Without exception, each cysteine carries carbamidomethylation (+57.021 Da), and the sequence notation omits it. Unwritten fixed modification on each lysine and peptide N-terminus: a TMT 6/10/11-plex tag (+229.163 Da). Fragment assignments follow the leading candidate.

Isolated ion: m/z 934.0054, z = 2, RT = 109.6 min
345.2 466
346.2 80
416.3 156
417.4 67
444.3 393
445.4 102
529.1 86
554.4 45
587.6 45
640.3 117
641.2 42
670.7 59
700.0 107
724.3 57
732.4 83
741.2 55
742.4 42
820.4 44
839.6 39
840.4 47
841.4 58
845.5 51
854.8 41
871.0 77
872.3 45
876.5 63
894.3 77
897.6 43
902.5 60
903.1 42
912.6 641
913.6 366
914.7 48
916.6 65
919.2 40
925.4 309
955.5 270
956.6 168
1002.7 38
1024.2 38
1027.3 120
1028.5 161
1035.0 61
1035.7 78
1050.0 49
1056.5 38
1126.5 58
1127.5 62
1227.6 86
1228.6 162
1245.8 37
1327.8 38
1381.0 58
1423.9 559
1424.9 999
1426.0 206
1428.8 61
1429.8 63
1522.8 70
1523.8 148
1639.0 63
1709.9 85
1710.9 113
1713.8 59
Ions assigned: 724.3 y6, 912.6 y8, 1027.3 y9, 1227.6 y11, 1423.9 y13, 1522.8 y14, 345.2 b1, 444.3 b2, 640.3 b4, 840.4 b6, 955.5 b7, 1056.5 b8, 1428.8 b12, 416.3 a2, 1028.5 a8, 925.4 p-H2O++, 445.4 b2 M+1, 641.2 b4 M+1, 913.6 y8 M+1, 956.6 b7 M+1, 1429.8 b12 M+1
Plausible peptides:
1. DVPVTVDTSTLATYR (very strong)
Modifications: only the fixed ones; Elemental formula: C79[13C]4H136N19[15N]O28; Matched intensity: 53%; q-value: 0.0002; Protein: Uncharacterized protein (PAPYR_9905, A0ABQ8U778); Position in protein: 61-75; Species: Paratrimastix pyriformis; Measured neutral mass: 1865.996 Da

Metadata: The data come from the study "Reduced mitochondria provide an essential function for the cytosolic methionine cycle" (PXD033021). Sample species: Paratrimastix pyriformis. Sample details: material: cells; tmt channels: differential centrifugation subcellular fractions (LOPIT). Proteins were proteolysed with trypsin. Acquisition details: instrument Orbitrap Fusion, fragmentation CID. MS2 resolution: low (0.5 m/z tolerance).